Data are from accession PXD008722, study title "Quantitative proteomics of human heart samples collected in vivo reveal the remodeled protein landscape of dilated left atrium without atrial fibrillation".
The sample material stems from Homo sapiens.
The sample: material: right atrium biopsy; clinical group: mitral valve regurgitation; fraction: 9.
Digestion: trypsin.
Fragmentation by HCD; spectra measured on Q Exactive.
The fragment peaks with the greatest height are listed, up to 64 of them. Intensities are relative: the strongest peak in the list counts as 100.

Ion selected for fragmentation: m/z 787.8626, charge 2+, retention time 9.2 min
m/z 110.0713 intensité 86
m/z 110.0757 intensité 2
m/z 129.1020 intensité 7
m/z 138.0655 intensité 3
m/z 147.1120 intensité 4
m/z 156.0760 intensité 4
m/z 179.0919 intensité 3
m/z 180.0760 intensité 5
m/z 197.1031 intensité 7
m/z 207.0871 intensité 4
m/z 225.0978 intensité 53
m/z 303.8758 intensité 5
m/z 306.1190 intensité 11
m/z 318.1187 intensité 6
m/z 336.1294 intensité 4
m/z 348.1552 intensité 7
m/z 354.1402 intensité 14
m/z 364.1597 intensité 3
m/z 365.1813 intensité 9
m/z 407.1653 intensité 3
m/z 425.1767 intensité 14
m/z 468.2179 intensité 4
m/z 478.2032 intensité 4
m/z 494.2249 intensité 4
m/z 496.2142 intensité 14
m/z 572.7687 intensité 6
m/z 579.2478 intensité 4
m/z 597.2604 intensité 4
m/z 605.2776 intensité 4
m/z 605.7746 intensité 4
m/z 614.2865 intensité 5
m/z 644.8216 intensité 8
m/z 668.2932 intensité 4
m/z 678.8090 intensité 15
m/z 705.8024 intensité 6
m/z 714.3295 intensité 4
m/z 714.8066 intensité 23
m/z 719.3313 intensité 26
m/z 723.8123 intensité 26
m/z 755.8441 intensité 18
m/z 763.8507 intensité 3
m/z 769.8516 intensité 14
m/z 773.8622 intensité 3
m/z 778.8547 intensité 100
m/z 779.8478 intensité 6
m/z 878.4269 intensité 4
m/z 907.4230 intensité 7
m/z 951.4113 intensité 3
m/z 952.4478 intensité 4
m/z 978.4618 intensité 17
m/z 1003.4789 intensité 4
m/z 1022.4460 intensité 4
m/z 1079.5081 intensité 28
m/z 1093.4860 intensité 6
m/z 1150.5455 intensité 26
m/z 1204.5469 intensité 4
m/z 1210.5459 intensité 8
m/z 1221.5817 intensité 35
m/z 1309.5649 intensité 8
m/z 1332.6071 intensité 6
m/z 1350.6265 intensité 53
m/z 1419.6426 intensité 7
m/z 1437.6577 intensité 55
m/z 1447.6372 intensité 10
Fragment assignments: 110.0713 H immonium, 129.1020 y1-18, 147.1120 y1, 197.1031 a2, 207.0871 b2-18, 225.0978 b2, 336.1294 b3-18, 348.1552 y2-17, 354.1402 b3, 365.1813 y2, 407.1653 b4-18, 425.1767 b4, 468.2179 b9-17^2+, 478.2032 b5-18, 494.2249 y3, 496.2142 b5, 579.2478 b6-18, 597.2604 b6, 605.7746 b11^2+, 668.2932 b7, 705.8024 b12-18^2+, 714.8066 b12^2+, 719.3313 y12^2+, 778.8547 prec-18^2+, 907.4230 y6, 952.4478 b9, 978.4618 y7, 1079.5081 y8, 1150.5455 y9, 1204.5469 y10-17, 1210.5459 b11, 1221.5817 y10, 1332.6071 y11-18, 1350.6265 y11, 1419.6426 y12-18, 1437.6577 y12
Candidate: HSEAATAQREEW[Dioxidation]K, probability 0.90
Monoisotopic mass: 1573.7121 Da; Error: -0.9 ppm; Cleavages seen: 11 of 12; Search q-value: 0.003; Source protein: Heterogeneous nuclear ribonucleoprotein D0 (HNRNPD, Q14103); Position in protein: 86-98; Taxon: Homo sapiens; Order not fixed by the main ion series: Q8-R9